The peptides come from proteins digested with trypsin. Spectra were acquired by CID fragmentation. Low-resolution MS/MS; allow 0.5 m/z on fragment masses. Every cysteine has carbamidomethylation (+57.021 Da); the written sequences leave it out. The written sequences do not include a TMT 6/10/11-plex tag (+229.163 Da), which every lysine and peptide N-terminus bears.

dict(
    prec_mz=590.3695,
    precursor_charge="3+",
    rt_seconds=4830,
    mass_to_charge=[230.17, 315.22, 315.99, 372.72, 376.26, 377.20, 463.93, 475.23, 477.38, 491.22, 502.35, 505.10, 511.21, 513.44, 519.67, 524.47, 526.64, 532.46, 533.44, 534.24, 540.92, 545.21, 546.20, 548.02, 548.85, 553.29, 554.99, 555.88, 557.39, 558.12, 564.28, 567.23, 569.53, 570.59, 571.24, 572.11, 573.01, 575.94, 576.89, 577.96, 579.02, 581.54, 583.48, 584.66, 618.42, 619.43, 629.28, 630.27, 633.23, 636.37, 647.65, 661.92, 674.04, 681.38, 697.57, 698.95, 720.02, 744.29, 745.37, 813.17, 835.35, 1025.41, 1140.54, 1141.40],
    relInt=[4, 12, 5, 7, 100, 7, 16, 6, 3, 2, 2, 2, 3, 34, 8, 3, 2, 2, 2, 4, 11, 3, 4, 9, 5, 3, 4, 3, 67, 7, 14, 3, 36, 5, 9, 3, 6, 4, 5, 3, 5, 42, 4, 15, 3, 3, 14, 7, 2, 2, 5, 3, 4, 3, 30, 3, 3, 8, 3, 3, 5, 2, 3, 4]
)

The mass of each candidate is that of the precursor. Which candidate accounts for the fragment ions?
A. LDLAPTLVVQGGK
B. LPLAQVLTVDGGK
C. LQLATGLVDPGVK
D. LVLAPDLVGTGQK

Select C (LQLATGLVDPGVK). Counting the matched b and y ions gives 4 for A, 3 for B, 12 for C and 4 for D.

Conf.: 0.99
Marked peaks:
| m/z | ion |
|---|---|
| 315.22 | a1 or y4^2 |
| 376.26 | y1 |
| 377.20 | y1 isotope |
| 463.93 | b7^2 |
| 475.23 | y2 |
| 513.44 | b8^2 |
| 557.39 | y9^2 |
| 567.23 | b3-NH3 |
| 571.24 | b9^2 |
| 629.28 | y4 |
| 630.27 | y4 isotope |
| 697.57 | b12^2 |
| 744.29 | y5 |
| 745.37 | y5 isotope |
| 1025.41 | b8 |
| 1140.54 | b9 |